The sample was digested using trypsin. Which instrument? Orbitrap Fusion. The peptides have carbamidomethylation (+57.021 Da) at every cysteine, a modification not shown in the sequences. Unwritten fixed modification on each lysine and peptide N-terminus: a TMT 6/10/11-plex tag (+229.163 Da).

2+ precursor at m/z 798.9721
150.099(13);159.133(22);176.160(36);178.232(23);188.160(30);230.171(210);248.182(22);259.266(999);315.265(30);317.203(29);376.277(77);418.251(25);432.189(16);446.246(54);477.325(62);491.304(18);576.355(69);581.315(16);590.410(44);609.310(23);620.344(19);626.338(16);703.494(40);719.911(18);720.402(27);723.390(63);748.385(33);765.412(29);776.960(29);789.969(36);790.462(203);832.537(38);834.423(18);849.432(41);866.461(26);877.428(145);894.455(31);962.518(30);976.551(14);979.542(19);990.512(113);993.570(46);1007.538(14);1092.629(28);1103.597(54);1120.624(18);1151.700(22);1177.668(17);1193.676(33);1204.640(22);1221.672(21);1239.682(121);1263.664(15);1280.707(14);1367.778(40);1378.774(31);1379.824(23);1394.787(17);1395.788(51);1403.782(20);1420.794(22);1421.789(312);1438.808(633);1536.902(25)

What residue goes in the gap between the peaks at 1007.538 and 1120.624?
Between the peaks lies a gap of 113.086, matching leucine or isoleucine (L/I), for which the residue mass is 113.084.

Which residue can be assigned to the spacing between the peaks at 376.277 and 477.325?
Delta = 101.048; match: threonine (T) (residue mass 101.048).

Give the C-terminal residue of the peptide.
Residue: lysine (K).

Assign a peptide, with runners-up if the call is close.
SEYREIITK (confidence 0.99)

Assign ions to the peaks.
376.277  y1 +K
477.325  y2 +T
590.410  y3 +I
703.494  y4 +I
832.537  y5 +E
1151.700  y7 +YR
576.355  y7++
317.203  b1 +S
446.246  b2 +E
609.310  b3 +Y
765.412  b4 +R
894.455  b5 +E
1007.538  b6 +I
1120.624  b7 +I
1221.672  b8 +T
748.385  b4-NH3
877.428  b5-NH3
990.512  b6-NH3
1103.597  b7-NH3
1204.640  b8-NH3
418.251  a2
581.315  a3
866.461  a5
979.542  a6
1092.629  a7
1193.676  a8
789.969  prec-H2O++
790.462  prec-NH3++
230.171  intact tag

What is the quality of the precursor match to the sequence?
Calculation gives m/z 798.9717, hence an error of +0.5 ppm.